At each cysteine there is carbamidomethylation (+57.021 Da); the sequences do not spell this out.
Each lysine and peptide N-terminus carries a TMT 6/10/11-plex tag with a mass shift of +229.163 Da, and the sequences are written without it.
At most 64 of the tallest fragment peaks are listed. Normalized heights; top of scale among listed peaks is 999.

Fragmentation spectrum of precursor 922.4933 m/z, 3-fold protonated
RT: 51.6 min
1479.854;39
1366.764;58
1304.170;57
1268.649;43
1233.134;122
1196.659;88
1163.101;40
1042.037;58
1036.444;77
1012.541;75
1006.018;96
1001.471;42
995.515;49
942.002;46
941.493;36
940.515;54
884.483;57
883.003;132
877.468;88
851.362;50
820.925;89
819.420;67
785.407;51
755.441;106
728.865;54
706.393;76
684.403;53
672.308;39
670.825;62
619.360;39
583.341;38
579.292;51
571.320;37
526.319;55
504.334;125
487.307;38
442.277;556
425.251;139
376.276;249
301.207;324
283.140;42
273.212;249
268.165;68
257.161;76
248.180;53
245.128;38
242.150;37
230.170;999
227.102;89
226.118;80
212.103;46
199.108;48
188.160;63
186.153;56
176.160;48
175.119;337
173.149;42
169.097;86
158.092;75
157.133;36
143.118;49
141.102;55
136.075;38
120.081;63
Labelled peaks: 230.170: whole tag; 442.277: y4+; 175.119: y1+; 301.207: b1+; 273.212: a1+; 425.251: y4-NH3+; 883.003: y16++; 1233.134: y23++; 755.441: y7+; 1006.018: b17++; 820.925: b14++; 227.102: internal-EP; 877.468: b15++; 1196.659: y11+; 169.097: internal-PA; 226.118: internal-PQ; 257.161: y2-NH3+; 1012.541: y9+; 158.092: y1-NH3+; 268.165: internal-PAV; 1366.764: y13+; 884.483: y8+; 526.319: b3+; 141.102: internal-PA-CO; 940.515: y17++; 728.865: b12++; 684.403: y6+; 785.407: b13++; 579.292: b9++; 995.515: y9-NH3+; 199.108: internal-EP-CO; 942.002: b16++ 13C; 283.140: internal-PQG; 1001.471: b8+; 1479.854: y14+; 583.341: b4+; 242.150: internal-LQ; 571.320: y5+; 941.493: b16++
Putative peptide: APQGSSEDRELGLALQEALEPAVR [99%]
Formula: C115[13C]4H198N33[15N]O41
Calculated mass: 2764.4558 Da
Matched intensity: 75%
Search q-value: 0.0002
Taxon: Rattus norvegicus
Order not shown by the fragments: P2-Q3, S5-E7, P21-V23

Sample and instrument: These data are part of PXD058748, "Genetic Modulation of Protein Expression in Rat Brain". Organism of origin: Rattus norvegicus. Recorded for this sample: material: whole brain. Proteins were proteolysed with trypsin. Acquired on Orbitrap Fusion with HCD.